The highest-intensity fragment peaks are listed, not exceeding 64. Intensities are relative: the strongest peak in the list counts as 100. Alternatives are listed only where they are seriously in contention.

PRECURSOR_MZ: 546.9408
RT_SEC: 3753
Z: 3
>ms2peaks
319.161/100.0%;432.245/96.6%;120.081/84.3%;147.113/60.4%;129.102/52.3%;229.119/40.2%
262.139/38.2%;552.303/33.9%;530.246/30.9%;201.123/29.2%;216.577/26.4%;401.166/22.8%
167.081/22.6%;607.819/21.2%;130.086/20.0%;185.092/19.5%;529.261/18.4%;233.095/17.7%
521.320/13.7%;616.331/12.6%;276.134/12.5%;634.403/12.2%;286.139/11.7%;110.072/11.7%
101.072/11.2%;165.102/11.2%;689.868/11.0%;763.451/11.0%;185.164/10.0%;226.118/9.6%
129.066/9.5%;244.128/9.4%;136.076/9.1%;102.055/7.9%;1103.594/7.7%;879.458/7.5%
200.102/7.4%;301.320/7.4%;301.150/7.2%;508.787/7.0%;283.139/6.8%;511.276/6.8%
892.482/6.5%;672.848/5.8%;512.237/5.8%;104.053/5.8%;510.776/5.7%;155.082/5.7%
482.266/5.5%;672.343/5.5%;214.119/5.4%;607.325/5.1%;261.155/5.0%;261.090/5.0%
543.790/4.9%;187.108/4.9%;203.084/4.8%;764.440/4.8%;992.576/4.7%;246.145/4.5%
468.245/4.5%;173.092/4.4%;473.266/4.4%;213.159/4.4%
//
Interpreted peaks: 147.113 is y(1), 261.155 is y(2), 473.266 is y(8)(2+), 508.787 is y(9)(2+), 1103.594 is y(10), 552.303 is y(10)(2+), 616.331 is y(11)(2+), 689.868 is y(12)(2+), 261.090 is b(2), 129.102 is y(1)-18, 130.086 is y(1)-17, 244.128 is y(2)-17, 543.790 is y(10)-17(2+), 607.325 is y(11)-18(2+), 607.819 is y(11)-17(2+), 102.055 is a(1), 233.095 is a(2), 101.072 is imm(Q), 104.053 is imm(M), 120.081 is imm(F)
Sequences that fit:
1) EMFQSAGIRMINNK, very strong
Modified residues: none
Intensity explained: 36%
From protein: CCA tRNA nucleotidyltransferase 1, mitochondrial (Trnt1, Q8K1J6)
Location: 91-104
Observed mass: 1637.801 Da
Order not shown by the fragments: E1-M2, G7-N12

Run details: The specimen is from Mus musculus. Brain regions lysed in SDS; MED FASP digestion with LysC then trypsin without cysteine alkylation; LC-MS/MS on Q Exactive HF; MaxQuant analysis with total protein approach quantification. The digestion used trypsin. Spectra were acquired by HCD fragmentation; the instrument was Q Exactive HF.